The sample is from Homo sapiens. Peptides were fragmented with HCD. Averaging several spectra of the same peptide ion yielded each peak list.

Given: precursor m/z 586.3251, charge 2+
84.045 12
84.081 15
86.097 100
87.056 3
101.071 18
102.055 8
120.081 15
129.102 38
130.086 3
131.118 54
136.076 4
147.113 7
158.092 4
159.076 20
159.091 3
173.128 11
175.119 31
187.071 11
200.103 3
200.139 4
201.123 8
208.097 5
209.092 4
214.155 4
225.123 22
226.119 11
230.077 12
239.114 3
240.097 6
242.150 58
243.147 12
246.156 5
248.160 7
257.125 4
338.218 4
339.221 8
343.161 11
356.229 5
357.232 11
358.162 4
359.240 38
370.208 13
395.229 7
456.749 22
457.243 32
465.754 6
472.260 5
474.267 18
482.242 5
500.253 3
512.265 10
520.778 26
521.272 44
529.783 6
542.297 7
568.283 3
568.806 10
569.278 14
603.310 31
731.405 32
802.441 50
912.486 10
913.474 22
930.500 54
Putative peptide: LQQAKEDLAR
P(correct): 99%
Mods: none | Molecular formula: C49H86N16O17 | Bonds covered: 9 of 9 | Order not fixed by the main ion series: none
Labelled peaks: 84.045 immonium E-H2O, 84.081 immonium K-NH3, 86.097 immonium L/I, 101.071 immonium Q, 102.055 immonium E, 158.092 y1-NH3, 175.119 y1, 200.103 internal QA, 200.139 internal AK, 214.155 a2, 225.123 b2-NH3, 242.150 b2, 246.156 y2, 257.125 internal QQ, 358.162 internal EDL, 359.240 y3, 370.208 b3, 456.749 y8-H2O^2+, 457.243 y4-NH3, 465.754 y8^2+, 474.267 y4, 520.778 y9-H2O^2+, 521.272 y9-NH3^2+, 529.783 y9^2+, 603.310 y5, 731.405 y6, 802.441 y7, 912.486 y8-H2O, 913.474 y8-NH3, 930.500 y8